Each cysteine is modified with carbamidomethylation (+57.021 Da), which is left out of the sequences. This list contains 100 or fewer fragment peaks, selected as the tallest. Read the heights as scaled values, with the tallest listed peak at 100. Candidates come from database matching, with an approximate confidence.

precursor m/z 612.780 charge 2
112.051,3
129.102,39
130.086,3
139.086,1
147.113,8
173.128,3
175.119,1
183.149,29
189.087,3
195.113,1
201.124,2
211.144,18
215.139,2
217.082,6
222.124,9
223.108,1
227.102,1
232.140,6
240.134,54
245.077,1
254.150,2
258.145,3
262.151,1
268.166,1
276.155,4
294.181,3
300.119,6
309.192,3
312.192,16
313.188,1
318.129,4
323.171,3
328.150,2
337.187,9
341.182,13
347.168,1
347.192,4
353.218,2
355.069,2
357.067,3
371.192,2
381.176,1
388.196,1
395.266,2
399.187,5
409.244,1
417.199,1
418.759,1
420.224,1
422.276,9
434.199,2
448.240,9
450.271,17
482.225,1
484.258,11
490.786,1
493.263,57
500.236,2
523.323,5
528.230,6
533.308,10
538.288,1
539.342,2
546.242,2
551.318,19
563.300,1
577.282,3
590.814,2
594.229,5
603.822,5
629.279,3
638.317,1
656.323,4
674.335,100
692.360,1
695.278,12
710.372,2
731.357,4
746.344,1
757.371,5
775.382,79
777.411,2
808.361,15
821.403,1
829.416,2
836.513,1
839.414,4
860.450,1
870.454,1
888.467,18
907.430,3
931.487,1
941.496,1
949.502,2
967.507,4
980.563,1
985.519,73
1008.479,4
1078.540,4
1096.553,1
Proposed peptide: TLSDESLCSGR, strong, 90%
Theoretical neutral mass: 1223.5452 Da; Intensity explained: 5%; Backbone bonds with an ion: 5 of 10; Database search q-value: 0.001; Neutral mass: 1223.545 Da; Stretches of unproven order: T1-L2, S3-D4, S6-S9
Ions assigned:
y1: 175.12
b2: 215.14
y2: 232.14
b4-H2O: 399.19
b4: 417.20
b5-H2O: 528.23
b5: 546.24
y7: 808.36

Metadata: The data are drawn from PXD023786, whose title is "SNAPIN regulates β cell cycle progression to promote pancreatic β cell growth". Sampled organism(s): Mus musculus. Sample details: strain: Min6; material: pancreatic beta cell line cells; treatment: anti-Flag pull-down; extract: Flag immunoprecipitation eluate. Proteins were subjected to digestion with trypsin. Measured on Orbitrap Fusion Lumos (HCD).